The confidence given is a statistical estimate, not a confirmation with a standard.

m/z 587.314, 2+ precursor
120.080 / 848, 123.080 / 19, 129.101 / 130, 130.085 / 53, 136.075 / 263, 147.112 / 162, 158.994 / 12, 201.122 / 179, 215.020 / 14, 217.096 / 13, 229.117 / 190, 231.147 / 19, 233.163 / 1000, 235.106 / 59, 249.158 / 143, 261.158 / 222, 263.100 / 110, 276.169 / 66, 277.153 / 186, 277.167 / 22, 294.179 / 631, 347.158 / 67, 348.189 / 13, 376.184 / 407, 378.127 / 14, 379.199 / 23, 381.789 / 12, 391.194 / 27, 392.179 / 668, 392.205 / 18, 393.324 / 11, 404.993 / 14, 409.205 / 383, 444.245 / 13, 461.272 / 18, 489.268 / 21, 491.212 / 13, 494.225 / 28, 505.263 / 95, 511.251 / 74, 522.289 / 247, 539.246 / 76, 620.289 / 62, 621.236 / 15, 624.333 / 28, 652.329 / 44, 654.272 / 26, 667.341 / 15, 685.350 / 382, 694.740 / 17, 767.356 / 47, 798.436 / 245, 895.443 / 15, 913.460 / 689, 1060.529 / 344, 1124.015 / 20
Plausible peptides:
1. IFDIYLDFK	0.99
Elemental formula: C59H84N10O15
Share of listed intensity explained: 92%
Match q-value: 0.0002
Order taken from the database: none
Peaks accounted for: 120.080 = immonium F; 129.101 = y1-H2O; 130.085 = y1-NH3; 136.075 = immonium Y; 147.112 = y1; 201.122 = internal-DI-CO; 229.117 = internal-DI; 233.163 = a2; 235.106 = internal-FD-CO; 261.158 = b2; 263.100 = internal-FD; 276.169 = y2-H2O; 277.153 = y2-NH3; 294.179 = y2; 348.189 = a3; 376.184 = b3; 391.194 = y3-H2O; 392.179 = y3-NH3; 409.205 = y3; 461.272 = a4; 489.268 = b4; 505.263 = y4-NH3; 522.289 = y4; 539.246 = internal-FDIY; 624.333 = a5; 652.329 = b5; 667.341 = y5-H2O; 685.350 = y5; 798.436 = y6; 895.443 = y7-H2O; 913.460 = y7; 1060.529 = y8

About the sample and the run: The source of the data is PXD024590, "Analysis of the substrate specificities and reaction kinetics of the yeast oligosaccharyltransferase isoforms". The sample was obtained from Saccharomyces cerevisiae. Conditions of this sample: strain: BY4742 derivative; material: purified oligosaccharyltransferase complex; genotype: OST3 complex only (ost6 deletion, OST3 overexpression, OST4-1D4 tag); extract: tryptic peptides, EndoH deglycosylated. The peptides result from digestion with trypsin. Tandem mass spectra were obtained on Q Exactive by means of HCD fragmentation.